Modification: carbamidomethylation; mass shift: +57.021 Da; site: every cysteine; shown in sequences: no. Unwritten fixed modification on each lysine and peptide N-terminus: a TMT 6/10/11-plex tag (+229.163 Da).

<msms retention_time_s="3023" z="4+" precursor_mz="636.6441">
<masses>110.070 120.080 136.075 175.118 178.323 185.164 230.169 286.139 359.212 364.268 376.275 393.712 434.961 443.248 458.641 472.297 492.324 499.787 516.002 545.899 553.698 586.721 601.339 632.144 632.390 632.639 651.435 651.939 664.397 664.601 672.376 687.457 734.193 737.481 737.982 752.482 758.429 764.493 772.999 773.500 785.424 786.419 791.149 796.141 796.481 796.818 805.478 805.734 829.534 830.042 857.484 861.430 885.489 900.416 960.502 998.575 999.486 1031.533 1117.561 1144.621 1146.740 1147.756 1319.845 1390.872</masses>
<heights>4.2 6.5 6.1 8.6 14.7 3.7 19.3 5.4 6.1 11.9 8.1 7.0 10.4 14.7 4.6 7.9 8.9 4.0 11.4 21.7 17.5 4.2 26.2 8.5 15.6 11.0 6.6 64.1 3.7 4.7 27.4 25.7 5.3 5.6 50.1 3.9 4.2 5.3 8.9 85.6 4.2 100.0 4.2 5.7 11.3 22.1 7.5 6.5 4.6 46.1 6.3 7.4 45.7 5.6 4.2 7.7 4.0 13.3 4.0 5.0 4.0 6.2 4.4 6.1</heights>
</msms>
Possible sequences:
- ELEANVLATAPDKKK (almost certain, 99%)
Modifications: only the fixed ones
Chemical formula: C103[13C]16H203N23[15N]4O32
Theoretical neutral mass: 2542.5506 Da
Mass error: -1.3 ppm
Bonds covered: 12 of 14
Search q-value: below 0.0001
Source protein: Structural maintenance of chromosomes protein 4 (SMC4, Q9NTJ3)
Residues: 841-855
Protein's organism: Homo sapiens
Precursor neutral mass: 2542.547 Da
Identified fragments:
  376.275 y1
  545.899 y3++
  364.268 y3+++
  651.939 y5++
  434.961 y5+++
  687.457 y6++
  458.641 y6+++
  737.982 y7++
  492.324 y7+++
  773.500 y8++
  516.002 y8+++
  830.042 y9++
  553.698 y9+++
  586.721 y10+++
  359.212 b1
  472.297 b2
  601.339 b3
  672.376 b4
  786.419 b5
  885.489 b6
  998.575 b7
  764.493 y8-H2O++
  758.429 a5
  632.144 prec-H2O++++
  632.390 prec-NH3++++
  230.169 tag ion
  632.639 prec-NH3++++ isotope

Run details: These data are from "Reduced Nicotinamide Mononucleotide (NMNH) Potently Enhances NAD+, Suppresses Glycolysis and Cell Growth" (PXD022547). Sample source (organism): Homo sapiens. Sample details: material: cultured cells. Protein cleavage by trypsin. Tandem mass spectra were obtained on Orbitrap Fusion Lumos by means of HCD fragmentation.